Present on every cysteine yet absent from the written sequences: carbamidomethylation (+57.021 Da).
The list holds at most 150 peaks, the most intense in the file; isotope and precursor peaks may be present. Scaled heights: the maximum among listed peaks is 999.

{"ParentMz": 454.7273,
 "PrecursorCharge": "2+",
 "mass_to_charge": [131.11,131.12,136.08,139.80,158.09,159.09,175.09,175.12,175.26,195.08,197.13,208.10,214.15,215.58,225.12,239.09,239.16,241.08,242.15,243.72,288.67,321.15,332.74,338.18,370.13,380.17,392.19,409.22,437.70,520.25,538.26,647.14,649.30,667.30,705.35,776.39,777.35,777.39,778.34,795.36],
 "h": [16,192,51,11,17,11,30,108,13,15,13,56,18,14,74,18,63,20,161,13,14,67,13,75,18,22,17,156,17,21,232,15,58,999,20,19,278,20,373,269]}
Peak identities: 175.12 y1, 338.18 y2, 409.22 y3, 538.26 y4, 667.30 y5, 795.36 y6, 242.15 b2, 158.09 y1-NH3, 321.15 y2-NH3, 392.19 y3-NH3, 520.25 y4-H2O, 649.30 y5-H2O, 777.35 y6-H2O, 778.34 y6-NH3, 225.12 b2-NH3, 214.15 a2, 136.08 imm Y
Candidate: LQEEAYR (0.99)
Mods: none
Molecular formula: C39H61N11O14
Calculated mass: 907.4399 Da
Explained intensity: 82%
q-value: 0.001
Neutral mass: 907.440 Da
Residues whose order the peaks leave open: none

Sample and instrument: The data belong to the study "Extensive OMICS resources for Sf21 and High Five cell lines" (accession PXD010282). Organisms in this study: Spodoptera frugiperda and Trichoplusia ni. Recorded for this sample: strain: High Five; material: cells; extract: tryptic peptides, high pH reversed-phase prefractionated; method: MaxQuant Andromeda peak list, HCD FTMS. Enzymatic digestion was performed using trypsin. The software merged each recognised isotope cluster into one peak at charge 1.